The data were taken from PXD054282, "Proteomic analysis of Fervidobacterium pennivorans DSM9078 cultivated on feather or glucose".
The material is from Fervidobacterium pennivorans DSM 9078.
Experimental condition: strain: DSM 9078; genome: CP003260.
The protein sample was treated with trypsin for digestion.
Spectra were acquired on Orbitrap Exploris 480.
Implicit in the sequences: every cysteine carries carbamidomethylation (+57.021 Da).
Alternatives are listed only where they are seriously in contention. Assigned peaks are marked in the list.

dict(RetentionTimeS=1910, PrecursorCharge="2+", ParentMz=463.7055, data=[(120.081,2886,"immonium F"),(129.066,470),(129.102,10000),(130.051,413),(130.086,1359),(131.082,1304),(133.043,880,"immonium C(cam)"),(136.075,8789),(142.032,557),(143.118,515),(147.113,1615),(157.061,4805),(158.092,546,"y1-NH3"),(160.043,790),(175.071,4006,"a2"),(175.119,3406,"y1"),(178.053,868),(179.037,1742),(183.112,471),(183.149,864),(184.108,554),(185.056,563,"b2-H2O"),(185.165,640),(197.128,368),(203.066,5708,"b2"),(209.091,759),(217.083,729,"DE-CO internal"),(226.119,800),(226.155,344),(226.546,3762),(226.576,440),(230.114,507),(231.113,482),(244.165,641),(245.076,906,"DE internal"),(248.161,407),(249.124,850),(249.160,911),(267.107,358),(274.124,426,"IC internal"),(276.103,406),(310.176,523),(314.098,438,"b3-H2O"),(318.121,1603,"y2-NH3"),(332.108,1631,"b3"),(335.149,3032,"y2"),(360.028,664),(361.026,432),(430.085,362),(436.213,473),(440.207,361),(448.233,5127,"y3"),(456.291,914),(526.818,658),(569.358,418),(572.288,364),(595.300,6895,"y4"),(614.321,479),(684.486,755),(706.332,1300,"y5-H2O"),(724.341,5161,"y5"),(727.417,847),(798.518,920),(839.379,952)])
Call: SDEFICR 99%
Mods: only the fixed ones | Precursor error: +0.1 ppm | Backbone bonds with an ion: 5 of 6 | Protein match: Thioredoxin reductase (Ferpe_0870, H9UBU1) | Taxon: Fervidobacterium pennivorans | Order taken from the database: S1-D2